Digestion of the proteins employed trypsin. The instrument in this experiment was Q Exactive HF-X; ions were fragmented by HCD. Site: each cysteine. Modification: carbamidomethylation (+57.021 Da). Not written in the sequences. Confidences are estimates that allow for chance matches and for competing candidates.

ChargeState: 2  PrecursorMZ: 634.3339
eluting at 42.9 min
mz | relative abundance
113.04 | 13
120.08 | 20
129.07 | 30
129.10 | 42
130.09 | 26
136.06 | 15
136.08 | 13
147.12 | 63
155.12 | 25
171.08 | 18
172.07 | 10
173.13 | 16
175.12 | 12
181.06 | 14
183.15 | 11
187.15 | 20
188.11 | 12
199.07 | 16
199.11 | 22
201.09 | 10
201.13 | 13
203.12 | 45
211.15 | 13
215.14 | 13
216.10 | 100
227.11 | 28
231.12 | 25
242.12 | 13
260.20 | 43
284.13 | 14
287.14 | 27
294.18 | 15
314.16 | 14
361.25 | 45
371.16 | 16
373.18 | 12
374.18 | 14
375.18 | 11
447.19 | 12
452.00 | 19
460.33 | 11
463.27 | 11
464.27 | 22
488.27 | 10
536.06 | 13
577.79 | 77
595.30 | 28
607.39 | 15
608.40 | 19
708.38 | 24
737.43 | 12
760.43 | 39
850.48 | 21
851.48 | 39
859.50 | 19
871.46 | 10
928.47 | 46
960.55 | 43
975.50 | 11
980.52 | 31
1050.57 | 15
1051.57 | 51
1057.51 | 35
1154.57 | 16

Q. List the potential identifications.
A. IPEGYIMTSTR
How sure: near certain, 99%

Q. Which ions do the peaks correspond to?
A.
- 175.12: y1+ +R
- 595.30: y5+
- 708.38: y6+ +I
- 928.47: y8+ +GY
- 1057.51: y9+ +E
- 1154.57: y10+ +P
- 577.79: y10++
- 211.15: b2+ +IP
- 183.15: a2+
- 136.08: Imm-Y

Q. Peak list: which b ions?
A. b2.

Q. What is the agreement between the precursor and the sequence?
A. Calculated m/z 634.3212 implies an error of +20.0 ppm.